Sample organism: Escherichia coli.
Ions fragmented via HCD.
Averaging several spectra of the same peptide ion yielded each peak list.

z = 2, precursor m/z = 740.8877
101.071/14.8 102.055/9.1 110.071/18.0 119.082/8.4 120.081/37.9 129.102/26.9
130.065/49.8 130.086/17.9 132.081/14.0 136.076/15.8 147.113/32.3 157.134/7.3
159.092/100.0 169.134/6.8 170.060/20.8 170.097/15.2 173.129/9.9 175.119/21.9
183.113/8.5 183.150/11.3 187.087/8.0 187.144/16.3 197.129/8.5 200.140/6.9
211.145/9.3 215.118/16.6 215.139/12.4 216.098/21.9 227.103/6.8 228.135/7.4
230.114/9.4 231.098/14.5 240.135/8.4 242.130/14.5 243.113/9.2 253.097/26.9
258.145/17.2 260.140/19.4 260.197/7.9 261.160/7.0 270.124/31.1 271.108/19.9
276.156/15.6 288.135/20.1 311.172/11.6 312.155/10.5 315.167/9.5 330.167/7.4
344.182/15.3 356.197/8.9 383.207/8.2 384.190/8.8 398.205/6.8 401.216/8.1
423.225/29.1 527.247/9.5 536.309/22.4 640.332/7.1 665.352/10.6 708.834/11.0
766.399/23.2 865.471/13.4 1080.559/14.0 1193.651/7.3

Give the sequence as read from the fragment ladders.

Precursor m/z = 740.8877, charge = 2+, neutral mass = 1479.761 Da.

y ladder (C-terminus first), start = water + proton (19.018):
y1 147.113: +128.095 = K
y2 276.156: +129.043 = E
y3 423.225: +147.069 = F
y4 536.309: +113.084 = L/I
y5 665.352: +129.043 = E
y6 766.399: +101.047 = T
y7 865.471: +99.072 = V
y9 1080.559: +215.088 = a gap that fits N + T, or Q + S (order open)
y10 1193.651: +113.092 = L/I
Between the last y ion and the whole peptide (MH+): 287.12 = a gap that fits T + W (order open)

We read the b series from the N-terminus, starting from a proton (1.007):
b2 288.135: +287.128 = a gap that fits M + R, or T + W (order open)
b3 401.216: +113.081 = L/I

From these steps alone: [287.128]L[215.088]VTELFEK. L stands for leucine or isoleucine, which have the same mass.

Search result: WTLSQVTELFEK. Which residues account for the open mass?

WT weighs 287.127, for the gap of 287.128.
SQ weighs 215.091, for the gap of 215.088.
Whole peptide: calculated 1479.761 Da, measured 1479.761.

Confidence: firm, 99%
Peak identities: 101.071 Imm-Q, 102.055 Imm-E, 120.081 Imm-F, 129.102 y1-H2O, 130.086 y1-NH3, 147.113 y1, 159.092 Imm-W, 187.144 int(TL-CO), 197.129 int(TL-H2O), 200.140 int(QV-CO), 215.139 int(TL), 216.098 int(SQ), 228.135 int(QV), 231.098 int(TE), 258.145 y2-H2O, 260.140 a2, 261.160 int(LF), 270.124 b2-H2O, 276.156 y2, 288.135 b2, 312.155 int(VTE-H2O), 315.167 int(SQV), 330.167 int(VTE), 344.182 int(TEL), 383.207 b3-H2O, 401.216 b3, 423.225 y3, 536.309 y4, 665.352 y5, 766.399 y6, 865.471 y7, 1080.559 y9, 1193.651 y10